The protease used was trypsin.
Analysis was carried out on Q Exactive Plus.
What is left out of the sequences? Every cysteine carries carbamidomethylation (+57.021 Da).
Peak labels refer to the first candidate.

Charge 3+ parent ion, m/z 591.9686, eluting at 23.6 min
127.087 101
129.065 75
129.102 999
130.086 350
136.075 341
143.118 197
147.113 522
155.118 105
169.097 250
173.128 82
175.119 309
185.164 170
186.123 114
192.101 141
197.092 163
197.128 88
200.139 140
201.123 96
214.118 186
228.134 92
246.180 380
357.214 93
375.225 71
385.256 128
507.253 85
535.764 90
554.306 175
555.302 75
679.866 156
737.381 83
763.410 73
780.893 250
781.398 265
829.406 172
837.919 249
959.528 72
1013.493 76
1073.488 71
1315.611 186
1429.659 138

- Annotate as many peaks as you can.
  147.113: y1 +K | 246.180: y2 +V | 375.225: y3 +E | 763.410: y7 | 959.528: y9 +PV | 679.866: y12²⁺ +NER | 737.381: y13²⁺ +D | 780.893: y14²⁺ +S | 837.919: y15²⁺ +N | 214.118: b2 +VN | 129.102: y1-H2O | 130.086: y1-NH3 | 357.214: y3-H2O | 829.406: y15-NH3²⁺ | 197.092: b2-NH3 | 186.123: a2 | 781.398: y14²⁺+i

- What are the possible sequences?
  VNSDNERPVSTSLEVK
Estimated confidence: 99%
Other candidates: none

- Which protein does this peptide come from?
  Thioredoxin domain-containing protein (PHATRDRAFT_14096, B7G3E3), residues 51 to 66.

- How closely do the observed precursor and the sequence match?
  The calculated m/z is 591.9708, so the error is -3.7 ppm.

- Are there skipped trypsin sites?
  None were missed.